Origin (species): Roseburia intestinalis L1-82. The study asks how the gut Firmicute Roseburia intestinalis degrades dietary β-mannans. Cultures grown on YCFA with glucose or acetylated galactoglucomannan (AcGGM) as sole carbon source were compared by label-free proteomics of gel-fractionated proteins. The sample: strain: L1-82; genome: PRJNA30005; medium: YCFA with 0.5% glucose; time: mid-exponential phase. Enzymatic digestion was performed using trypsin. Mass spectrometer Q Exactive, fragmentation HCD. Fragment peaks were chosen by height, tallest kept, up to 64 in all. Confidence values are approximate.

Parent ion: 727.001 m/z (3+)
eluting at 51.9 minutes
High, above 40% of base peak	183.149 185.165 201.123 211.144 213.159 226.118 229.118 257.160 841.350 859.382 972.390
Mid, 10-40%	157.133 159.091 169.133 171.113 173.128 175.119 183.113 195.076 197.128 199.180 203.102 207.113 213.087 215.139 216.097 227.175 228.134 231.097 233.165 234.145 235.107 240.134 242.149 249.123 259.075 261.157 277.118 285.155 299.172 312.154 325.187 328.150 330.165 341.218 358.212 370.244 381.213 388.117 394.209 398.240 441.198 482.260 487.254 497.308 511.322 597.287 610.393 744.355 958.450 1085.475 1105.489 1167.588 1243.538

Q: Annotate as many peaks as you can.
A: {"201.123": "a2", "229.118": "b2", "859.382": "y7", "234.145": "y2", "744.355": "y6", "958.450": "y8", "482.260": "y4", "381.213": "y3", "312.154": "b3-H2O", "597.287": "y5", "358.212": "PLF internal", "487.254": "EPLF internal", "441.198": "b4-H2O", "330.165": "b3", "1105.489": "y9", "328.150": "TEP internal"}

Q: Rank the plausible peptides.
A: VETEPLFEEM[+15.9949]VDFDTFSK
Probability correct: 99%
Other candidates: none

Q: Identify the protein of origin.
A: Putative methionine--tRNA ligase, beta subunit (ROSINTL182_07935, C7GDD4), residues 32 to 49 (not unique: other genes encoding it, 1).

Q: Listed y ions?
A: y2, y3, y4, y5, y6, y7, y8 and y9.

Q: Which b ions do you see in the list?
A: b2 and b3.